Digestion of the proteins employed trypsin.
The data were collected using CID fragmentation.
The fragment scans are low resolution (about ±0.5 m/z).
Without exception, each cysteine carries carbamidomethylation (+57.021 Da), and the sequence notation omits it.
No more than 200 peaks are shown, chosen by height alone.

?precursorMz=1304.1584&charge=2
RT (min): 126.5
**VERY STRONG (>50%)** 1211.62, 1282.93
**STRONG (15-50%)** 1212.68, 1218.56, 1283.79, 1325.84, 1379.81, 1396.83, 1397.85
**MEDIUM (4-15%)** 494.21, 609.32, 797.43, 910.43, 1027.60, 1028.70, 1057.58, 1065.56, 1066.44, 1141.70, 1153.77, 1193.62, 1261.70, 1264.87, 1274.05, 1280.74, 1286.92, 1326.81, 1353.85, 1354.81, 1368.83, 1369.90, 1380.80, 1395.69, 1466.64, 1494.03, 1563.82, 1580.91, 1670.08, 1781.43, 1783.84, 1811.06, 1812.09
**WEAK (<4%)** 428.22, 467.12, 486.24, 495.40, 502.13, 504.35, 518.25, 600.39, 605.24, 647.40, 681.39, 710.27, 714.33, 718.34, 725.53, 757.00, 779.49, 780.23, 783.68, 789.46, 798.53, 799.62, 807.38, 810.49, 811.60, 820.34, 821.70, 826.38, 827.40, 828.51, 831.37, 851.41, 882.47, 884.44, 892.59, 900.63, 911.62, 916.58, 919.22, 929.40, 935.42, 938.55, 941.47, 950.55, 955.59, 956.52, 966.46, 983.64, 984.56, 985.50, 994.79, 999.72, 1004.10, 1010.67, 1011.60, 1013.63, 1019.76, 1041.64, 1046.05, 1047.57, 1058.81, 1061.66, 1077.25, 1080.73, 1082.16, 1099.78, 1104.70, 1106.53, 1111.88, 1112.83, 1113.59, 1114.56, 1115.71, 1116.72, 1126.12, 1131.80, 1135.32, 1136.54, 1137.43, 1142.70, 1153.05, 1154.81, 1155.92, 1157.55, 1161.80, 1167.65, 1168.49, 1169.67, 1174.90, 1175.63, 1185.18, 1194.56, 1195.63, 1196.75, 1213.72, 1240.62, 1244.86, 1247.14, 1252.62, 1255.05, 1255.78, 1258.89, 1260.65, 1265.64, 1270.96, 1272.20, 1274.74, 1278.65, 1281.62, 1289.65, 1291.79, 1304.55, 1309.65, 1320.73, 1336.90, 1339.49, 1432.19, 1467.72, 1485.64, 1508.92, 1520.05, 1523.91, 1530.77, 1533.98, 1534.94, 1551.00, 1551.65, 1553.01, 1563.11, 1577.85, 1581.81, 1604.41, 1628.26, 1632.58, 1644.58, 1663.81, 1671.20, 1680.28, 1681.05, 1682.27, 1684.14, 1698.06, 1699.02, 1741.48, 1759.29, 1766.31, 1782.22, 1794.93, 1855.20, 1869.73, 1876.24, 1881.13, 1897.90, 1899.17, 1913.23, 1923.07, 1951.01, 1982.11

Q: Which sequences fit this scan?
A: (carb)-ELASRNITVNAIAPGFISTDMTDK
Match confidence: high, 85%
Competing matches: anything else, very low, 15%

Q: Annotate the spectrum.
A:
ion	m/z
y4+	494.21
y5+	609.32
y6+	710.27
y7+	797.43
y9+	1057.58
y11+	1211.62
y12+	1282.93
y13+	1395.69
y14+	1466.64
y15+	1580.91
y23++	1218.56
b7+	827.40
b9+	1027.60
b10+	1141.70
b12+	1325.84
b13+	1396.83
b14+	1494.03
b17+	1811.06
y11-H2O+	1193.62
y15-NH3+	1563.82
b9-NH3+	1010.67
b13-NH3+	1379.81
a9+	999.72
a10+	1113.59
a13+	1368.83
y4+ isotope	495.40
y7+ isotope	798.53
b9-NH3+ isotope	1011.60
b9+ isotope	1028.70
b10+ isotope	1142.70
y12+ isotope	1283.79
b12+ isotope	1326.81
b13-NH3+ isotope	1380.80
b13+ isotope	1397.85
y14+ isotope	1467.72
y15+ isotope	1581.81
b17+ isotope	1812.09

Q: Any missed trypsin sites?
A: 1 found, after R5.

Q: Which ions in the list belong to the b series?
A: b7, b9, b10, b12, b13, b14 and b17.

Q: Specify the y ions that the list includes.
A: y4, y5, y6, y7, y9, y11, y12, y13, y14, y15 and y23.

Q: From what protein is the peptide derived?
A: 3-oxoacyl-[acyl-carrier-protein] reductase FabG (fabG, P51831), residues 171 to 194.